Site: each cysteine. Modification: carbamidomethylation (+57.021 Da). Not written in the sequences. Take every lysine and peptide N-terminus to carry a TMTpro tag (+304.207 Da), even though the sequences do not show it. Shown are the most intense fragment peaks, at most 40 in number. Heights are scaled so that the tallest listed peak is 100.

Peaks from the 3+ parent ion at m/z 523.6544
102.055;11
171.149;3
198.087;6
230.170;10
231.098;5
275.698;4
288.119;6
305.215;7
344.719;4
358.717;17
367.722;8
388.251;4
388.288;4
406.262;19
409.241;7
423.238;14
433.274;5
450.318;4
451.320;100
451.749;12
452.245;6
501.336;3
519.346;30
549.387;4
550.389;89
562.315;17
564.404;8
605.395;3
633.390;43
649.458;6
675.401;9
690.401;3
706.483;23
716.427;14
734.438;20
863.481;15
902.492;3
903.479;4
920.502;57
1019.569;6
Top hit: TLNTEGVVK (prob. 0.99)
Explained intensity: 77%
Bonds covered: 8 of 8
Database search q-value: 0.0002
Neutral mass: 1567.941 Da
Fragment assignments: imm(E) = 102.055, int. TE = 231.098, y2 2+ = 275.698, int. TEG = 288.119, intact tag = 305.215, b1 = 406.262, y1 = 451.320, b2-H2O = 501.336, b2 = 519.346, y2 = 550.389, a3 = 605.395, b3 = 633.390, y3 = 649.458, y4 = 706.483, b4-H2O = 716.427, b4 = 734.438, b5 = 863.481, b6-H2O = 902.492, b6-NH3 = 903.479, b6 = 920.502, b7 = 1019.569

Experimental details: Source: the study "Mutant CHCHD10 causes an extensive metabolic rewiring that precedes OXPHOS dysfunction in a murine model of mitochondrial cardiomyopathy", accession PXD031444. The sample was sourced from Mus musculus. Recorded for this sample: material: heart. Digestion: trypsin. Acquired on Orbitrap Fusion Lumos with HCD.